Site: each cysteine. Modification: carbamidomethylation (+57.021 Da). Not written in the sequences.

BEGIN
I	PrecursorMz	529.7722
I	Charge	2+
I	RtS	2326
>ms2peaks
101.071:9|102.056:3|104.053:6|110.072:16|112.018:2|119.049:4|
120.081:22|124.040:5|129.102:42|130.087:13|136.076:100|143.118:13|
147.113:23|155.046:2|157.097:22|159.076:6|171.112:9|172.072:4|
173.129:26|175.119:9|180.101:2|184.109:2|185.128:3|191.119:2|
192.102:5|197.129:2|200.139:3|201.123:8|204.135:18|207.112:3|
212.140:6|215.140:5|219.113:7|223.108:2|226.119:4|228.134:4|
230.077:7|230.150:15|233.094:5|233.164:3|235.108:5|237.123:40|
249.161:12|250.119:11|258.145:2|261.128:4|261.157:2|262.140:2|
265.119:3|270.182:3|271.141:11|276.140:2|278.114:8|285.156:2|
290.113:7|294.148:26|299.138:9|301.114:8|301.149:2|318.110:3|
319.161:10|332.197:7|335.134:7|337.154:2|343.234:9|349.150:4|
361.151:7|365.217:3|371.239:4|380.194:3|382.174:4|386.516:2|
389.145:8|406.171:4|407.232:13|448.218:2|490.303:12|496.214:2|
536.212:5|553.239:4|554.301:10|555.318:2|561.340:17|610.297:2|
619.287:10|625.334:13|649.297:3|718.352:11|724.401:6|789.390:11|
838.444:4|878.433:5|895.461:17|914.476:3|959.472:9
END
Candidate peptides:
  VGNYAFLM[Oxidation]K, 99%
Mods: oxidation on M8
Intensity explained: 50%
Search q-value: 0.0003
Precursor neutral mass: 1057.530 Da
Stretches of unproven order: none
Peak labels:
104.05: Imm-M
120.08: Imm-F
129.10: a2
130.09: y1-NH3
136.08: Imm-Y
147.11: y1
157.10: b2
230.15: y2-CH4SO
271.14: b3
276.14: y2-H2O
294.15: y2
332.20: internal-AFL
335.13: internal-GNY
343.23: y3-CH4SO
349.15: internal-NYA
382.17: internal-YAF
406.17: internal-GNYA
407.23: y3
490.30: y4-CH4SO
554.30: y4
561.34: y5-CH4SO
625.33: y5
724.40: y6-CH4SO
838.44: y7-CH4SO
895.46: y8-CH4SO
959.47: y8

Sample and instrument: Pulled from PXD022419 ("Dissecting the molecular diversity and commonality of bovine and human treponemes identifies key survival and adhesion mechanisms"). Experimental condition: organism: Treponema pedis; material: cell pellet. The protease used was trypsin. The experiment used Q Exactive as its mass spectrometer.